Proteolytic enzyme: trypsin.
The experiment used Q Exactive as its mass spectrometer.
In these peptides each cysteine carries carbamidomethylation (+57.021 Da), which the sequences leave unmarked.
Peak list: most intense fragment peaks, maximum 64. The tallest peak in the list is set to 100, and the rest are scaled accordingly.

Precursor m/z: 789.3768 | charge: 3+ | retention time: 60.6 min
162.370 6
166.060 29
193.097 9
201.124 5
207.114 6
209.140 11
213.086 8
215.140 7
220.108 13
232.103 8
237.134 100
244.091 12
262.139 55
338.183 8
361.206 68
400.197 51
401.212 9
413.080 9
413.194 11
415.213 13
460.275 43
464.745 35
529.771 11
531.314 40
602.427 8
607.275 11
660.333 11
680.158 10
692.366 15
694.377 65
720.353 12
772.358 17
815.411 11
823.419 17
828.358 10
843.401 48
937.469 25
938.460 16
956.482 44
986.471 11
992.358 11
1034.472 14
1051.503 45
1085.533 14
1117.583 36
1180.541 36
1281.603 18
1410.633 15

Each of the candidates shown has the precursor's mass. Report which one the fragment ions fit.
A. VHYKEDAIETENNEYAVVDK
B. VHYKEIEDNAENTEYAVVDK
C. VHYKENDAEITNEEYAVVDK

A - VHYKEDAIETENNEYAVVDK. Match counts for b and y ions: 17 for A, 9 for B and 9 for C.

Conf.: confident, 99%
Ion assignments: a2 = 209.140; b2 = 237.134; int EN = 244.091; y2 = 262.139; y3 = 361.206; b3 = 400.197; b7-H2O++ = 413.194; y4 = 460.275; y5 = 531.314; y6 = 694.377; b6 = 772.358; y7 = 823.419; b14-NH3++ = 828.358; b7 = 843.401; y8 = 937.469; b8-H2O = 938.460; b8 = 956.482; y9-NH3 = 1034.472; y9 = 1051.503; b9 = 1085.533; y10 = 1180.541; y11 = 1281.603; y12 = 1410.633